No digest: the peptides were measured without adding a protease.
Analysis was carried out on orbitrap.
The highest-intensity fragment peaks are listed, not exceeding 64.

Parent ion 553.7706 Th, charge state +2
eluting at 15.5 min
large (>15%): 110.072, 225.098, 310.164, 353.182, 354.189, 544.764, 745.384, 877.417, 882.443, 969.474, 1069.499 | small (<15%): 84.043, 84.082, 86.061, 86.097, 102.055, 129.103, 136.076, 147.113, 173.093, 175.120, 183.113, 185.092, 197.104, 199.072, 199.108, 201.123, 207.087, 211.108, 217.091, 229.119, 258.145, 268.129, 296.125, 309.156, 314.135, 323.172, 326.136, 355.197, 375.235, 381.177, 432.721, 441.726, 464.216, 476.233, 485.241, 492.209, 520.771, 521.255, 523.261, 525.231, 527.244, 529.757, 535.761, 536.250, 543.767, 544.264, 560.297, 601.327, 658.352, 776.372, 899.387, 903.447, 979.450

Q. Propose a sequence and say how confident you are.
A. HSHSGPEISR
Match confidence: 99%
Close rivals: none found

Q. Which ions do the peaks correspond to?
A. 175.120 (y(1) +R); 375.235 (y(3) +IS); 601.327 (y(5) +PE); 658.352 (y(6) +G); 745.384 (y(7) +S); 882.443 (y(8) +H); 441.726 (y(8)²⁺); 969.474 (y(9) +S); 485.241 (y(9)²⁺); 225.098 (b(2) +HS); 432.721 (y(8)-H2O²⁺); 476.233 (y(9)-H2O²⁺); 207.087 (b(2)-H2O); 197.104 (a(2)); 544.764 (precursor-H2O²⁺); 183.113 (internal IS-H2O); 201.123 (internal IS); 84.043 (immonium E-H2O); 86.097 (immonium L/I); 102.055 (immonium E); 110.072 (immonium H)

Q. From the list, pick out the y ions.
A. y1, y3, y5, y6, y7, y8 and y9.